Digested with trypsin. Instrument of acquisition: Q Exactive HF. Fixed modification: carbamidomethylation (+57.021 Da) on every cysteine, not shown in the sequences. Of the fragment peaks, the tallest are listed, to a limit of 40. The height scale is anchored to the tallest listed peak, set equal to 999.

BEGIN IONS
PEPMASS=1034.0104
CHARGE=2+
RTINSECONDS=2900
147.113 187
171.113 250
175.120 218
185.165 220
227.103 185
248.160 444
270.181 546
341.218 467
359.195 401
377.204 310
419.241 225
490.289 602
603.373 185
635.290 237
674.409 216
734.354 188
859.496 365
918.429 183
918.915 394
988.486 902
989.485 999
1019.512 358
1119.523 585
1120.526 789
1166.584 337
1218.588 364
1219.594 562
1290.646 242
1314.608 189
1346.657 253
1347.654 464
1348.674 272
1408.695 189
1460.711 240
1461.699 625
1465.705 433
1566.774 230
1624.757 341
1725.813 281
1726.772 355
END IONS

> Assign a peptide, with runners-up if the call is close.
GLVACTGNQFCGQAIIETK, good

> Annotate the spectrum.
y1+ +K (147.113) | y2+ +T (248.160) | y3+ +E (377.204) | y4+ +I (490.289) | y5+ +I (603.373) | y6+ +A (674.409) | y8+ +GQ (859.496) | y9+ +C (1019.512) | y10+ +F (1166.584) | y12+ +NQ (1408.695) | y13+ +G (1465.705) | y14+ +T (1566.774) | y15+ +C (1726.772) | b2+ +GL (171.113) | b3+ +V (270.181) | b4+ +A (341.218) | y3-H2O+ (359.195)